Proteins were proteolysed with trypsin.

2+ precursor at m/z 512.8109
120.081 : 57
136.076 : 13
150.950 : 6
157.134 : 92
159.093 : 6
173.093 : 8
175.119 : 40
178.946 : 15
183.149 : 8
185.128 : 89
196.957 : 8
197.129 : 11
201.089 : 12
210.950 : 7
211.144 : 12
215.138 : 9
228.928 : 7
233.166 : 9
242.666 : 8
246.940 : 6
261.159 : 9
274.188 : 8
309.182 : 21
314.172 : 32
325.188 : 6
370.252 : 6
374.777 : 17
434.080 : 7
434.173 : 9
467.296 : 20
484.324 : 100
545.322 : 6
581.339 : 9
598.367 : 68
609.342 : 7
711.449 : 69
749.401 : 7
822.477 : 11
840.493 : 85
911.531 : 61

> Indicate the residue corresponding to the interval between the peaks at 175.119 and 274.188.
Taking the difference yields 99.069, in agreement with valine (V), residue mass 99.068.

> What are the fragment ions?
- y1, 175.119
- y2, 274.188
- y4, 484.324
- y4^2, 242.666
- y5, 598.367
- y6, 711.449
- y7, 840.493
- y8, 911.531
- b2, 185.128
- b3, 314.172
- y4-NH3, 467.296
- y5-NH3, 581.339
- y7-H2O, 822.477
- a2, 157.134
- int(AE-CO), 173.093
- int(PL-CO), 183.149
- int(AE), 201.089
- int(PL), 211.144
- int(LNP), 325.188

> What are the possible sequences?
LAELNPLVR (99%)